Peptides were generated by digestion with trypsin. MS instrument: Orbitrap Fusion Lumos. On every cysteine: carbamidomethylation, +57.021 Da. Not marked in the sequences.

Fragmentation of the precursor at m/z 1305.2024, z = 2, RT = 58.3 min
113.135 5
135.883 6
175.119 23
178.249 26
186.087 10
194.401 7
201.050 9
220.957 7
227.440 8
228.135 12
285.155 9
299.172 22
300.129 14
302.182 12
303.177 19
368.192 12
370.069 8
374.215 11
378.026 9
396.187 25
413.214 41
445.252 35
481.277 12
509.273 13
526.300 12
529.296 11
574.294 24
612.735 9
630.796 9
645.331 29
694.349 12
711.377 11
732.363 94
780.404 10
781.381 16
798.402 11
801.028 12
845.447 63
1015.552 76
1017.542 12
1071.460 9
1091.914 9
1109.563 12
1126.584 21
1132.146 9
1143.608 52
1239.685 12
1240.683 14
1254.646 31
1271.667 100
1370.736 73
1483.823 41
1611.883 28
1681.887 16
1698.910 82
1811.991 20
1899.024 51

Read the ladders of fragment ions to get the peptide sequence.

The neutral mass is 2608.390 Da for the 2+ precursor at m/z 1305.2024.

Start at 19.018 (water plus a proton) and follow the y series from the C-terminus:
y1 175.119: +156.101 = R
y2 303.177: +128.058 = Q
y3 374.215: +71.038 = A
y4 445.252: +71.037 = A
y5 574.294: +129.042 = E
y6 645.331: +71.037 = A
y7 732.363: +87.032 = S
y8 845.447: +113.084 = L/I
y10 1015.552: +170.105 = maybe A + V, or G + L/I; order not shown
y11 1143.608: +128.056 = Q
y12 1271.667: +128.059 = Q
y13 1370.736: +99.069 = V
y14 1483.823: +113.087 = L/I
y15 1611.883: +128.060 = Q
y16 1698.910: +87.027 = S
y17 1811.991: +113.081 = L/I
y18 1899.024: +87.033 = S
Last y -> MH+ (whole peptide): 710.37 = unidentified residues

Take a proton (1.007) as the start and read the b series from the N-terminus:
b2 228.135: +227.128 = maybe A + R, or L/I + N, or Q + V; order not shown
b3 285.155: +57.020 = G
b4 413.214: +128.059 = Q
b5 526.300: +113.086 = L/I
b7 711.377: +185.077 = maybe A + N, or G + Q; order not shown
b8 798.402: +87.025 = S
b? 1126.584: +328.182 = unidentified residues

Together the steps give [gap 227.128]GQL[gap 185.077]SLSQLVQQ[gap 170.105]LSAEAAQR, with each open stretch written as its mass. Each L may be isoleucine.

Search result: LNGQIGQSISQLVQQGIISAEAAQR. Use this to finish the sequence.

- LN: calculated 227.127, observed 227.128
- GQ: calculated 185.080, observed 185.077
- GI: calculated 170.106, observed 170.105
The peptide's calculated mass is 2608.393 Da.

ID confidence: 99%
Peak annotations: 175.119: y1 | 303.177: y2 | 374.215: y3 | 445.252: y4 | 574.294: y5 | 645.331: y6 | 732.363: y7 | 845.447: y8 | 1015.552: y10 | 1143.608: y11 | 1271.667: y12 | 1370.736: y13 | 1483.823: y14 | 1611.883: y15 | 1698.910: y16 | 1811.991: y17 | 1899.024: y18 | 228.135: b2 | 285.155: b3 | 413.214: b4 | 526.300: b5 | 711.377: b7 | 798.402: b8 | 1126.584: b11 | 1254.646: y12-NH3 | 1681.887: y16-NH3 | 396.187: b4-NH3 | 509.273: b5-NH3 | 694.349: b7-NH3 | 780.404: b8-H2O | 781.381: b8-NH3 | 1109.563: b11-NH3 | 186.087: internal GQ | 299.172: internal GQI | 300.129: internal NGQ